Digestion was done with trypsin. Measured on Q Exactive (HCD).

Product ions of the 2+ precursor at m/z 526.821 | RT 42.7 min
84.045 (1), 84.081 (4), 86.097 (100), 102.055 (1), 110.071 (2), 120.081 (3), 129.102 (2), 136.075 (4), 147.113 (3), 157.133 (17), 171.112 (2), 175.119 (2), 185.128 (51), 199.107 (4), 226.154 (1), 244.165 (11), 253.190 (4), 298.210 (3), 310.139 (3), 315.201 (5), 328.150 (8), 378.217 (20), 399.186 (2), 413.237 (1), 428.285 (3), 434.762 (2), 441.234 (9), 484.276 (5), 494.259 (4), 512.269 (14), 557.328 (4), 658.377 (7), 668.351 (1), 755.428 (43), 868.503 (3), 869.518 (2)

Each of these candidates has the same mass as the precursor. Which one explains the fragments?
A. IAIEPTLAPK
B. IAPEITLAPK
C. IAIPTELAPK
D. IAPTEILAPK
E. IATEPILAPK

Chosen: C (IAIPTELAPK). Count of matched b and y ions: 10 for A, 7 for B, 12 for C, 8 for D and 8 for E.

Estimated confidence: high, 99%
Fragment matches:
84.045  imm. E-18
84.081  imm. K-17
86.097  imm. L/I
102.055  imm. E
129.102  y1-18
147.113  y1
157.133  a2
171.112  internal-PT-28
185.128  b2
199.107  internal-PT
226.154  y2-18
244.165  y2
298.210  b3
310.139  internal-PTE-18
315.201  y3
328.150  internal-PTE
378.217  y7(2+)
428.285  y4
434.762  y8(2+)
441.234  internal-IPTE
512.269  internal-PTELA
557.328  y5
658.377  y6
755.428  y7
868.503  y8